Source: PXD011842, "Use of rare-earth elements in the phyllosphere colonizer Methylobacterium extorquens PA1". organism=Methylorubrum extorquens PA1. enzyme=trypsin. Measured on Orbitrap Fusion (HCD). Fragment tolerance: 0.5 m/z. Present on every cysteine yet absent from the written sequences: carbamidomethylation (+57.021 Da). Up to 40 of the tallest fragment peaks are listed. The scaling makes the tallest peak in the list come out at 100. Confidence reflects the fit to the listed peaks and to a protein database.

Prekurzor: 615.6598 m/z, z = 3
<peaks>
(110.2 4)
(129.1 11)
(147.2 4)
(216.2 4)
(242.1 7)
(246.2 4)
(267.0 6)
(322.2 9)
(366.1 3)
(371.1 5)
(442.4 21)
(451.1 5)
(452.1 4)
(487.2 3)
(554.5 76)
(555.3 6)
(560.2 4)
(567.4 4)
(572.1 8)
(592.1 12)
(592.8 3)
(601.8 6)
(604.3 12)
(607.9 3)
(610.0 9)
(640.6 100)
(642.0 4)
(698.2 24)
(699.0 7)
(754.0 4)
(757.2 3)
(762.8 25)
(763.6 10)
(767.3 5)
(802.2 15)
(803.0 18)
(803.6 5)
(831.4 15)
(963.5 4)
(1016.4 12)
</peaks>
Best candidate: ALHEDPAVESPVRPATR
ID confidence: very likely, 90%
Also possible: none
Modified residues: none | Elemental formula: C79H129N25O26 | Calculated mass: 1843.9541 Da | Mass error: +1.9 ppm | Bonds covered: 5 of 16 | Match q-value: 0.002 | Order taken from the database: A1-L2, P6-E9, S10-R17
Matched peaks:
<peaks>
(110.2 4) <?>
(129.1 11) <?>
(147.2 4) <?>
(216.2 4) <?>
(242.1 7) <?>
(246.2 4) <?>
(267.0 6) <?>
(322.2 9) <b3>
(366.1 3) <?>
(371.1 5) <?>
(442.4 21) <y8(2+)>
(451.1 5) <b4>
(452.1 4) <?>
(487.2 3) <?>
(554.5 76) <y15(3+)>
(555.3 6) <?>
(560.2 4) <?>
(567.4 4) <?>
(572.1 8) <?>
(592.1 12) <y16(3+) or y11(2+)>
(592.8 3) <?>
(601.8 6) <?>
(604.3 12) <?>
(607.9 3) <?>
(610.0 9) <p-18(3+)>
(640.6 100) <y12(2+)>
(642.0 4) <?>
(698.2 24) <y13(2+)>
(699.0 7) <?>
(754.0 4) <?>
(757.2 3) <?>
(762.8 25) <y14(2+)>
(763.6 10) <?>
(767.3 5) <?>
(802.2 15) <?>
(803.0 18) <?>
(803.6 5) <?>
(831.4 15) <?>
(963.5 4) <?>
(1016.4 12) <?>
</peaks>